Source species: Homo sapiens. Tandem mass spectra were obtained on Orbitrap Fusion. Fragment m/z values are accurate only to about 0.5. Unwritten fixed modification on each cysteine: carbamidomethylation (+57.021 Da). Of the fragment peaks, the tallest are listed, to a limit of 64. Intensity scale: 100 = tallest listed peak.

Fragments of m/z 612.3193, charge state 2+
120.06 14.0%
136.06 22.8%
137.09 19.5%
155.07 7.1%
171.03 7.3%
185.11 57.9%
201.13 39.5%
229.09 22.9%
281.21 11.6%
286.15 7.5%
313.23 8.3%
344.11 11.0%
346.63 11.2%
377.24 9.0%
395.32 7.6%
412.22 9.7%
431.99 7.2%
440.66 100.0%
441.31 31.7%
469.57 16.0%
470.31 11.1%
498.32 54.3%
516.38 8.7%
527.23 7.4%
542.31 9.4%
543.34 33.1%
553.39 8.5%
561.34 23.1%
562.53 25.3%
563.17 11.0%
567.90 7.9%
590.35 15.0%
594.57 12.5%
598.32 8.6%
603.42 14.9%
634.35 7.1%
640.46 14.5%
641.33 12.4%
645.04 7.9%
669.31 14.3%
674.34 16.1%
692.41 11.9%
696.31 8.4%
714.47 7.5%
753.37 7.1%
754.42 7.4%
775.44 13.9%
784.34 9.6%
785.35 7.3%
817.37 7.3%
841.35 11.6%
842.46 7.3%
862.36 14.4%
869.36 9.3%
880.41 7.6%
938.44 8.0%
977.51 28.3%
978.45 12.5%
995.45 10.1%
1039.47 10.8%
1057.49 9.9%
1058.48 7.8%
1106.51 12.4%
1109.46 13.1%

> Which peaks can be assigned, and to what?
185.11 [y1] | 561.34 [y4] | 692.41 [y5] | 346.63 [y5²⁺] | 880.41 [y7] | 440.66 [y7²⁺] | 995.45 [y8] | 498.32 [y8²⁺] | 229.09 [b2] | 344.11 [b3] | 1039.47 [b9] | 543.34 [y4-H2O] | 775.44 [y6-H2O] | 977.51 [y8-H2O] | 1106.51 [y9-H2O] | 645.04 [b6-H2O] | 201.13 [a2] | 603.42 [prec-H2O²⁺] | 978.45 [y8-H2O isotope]

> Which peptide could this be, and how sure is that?
VEDSTMPIR[+10.0083]R[+10.0083] (high)

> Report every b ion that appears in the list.
b2, b3 and b9.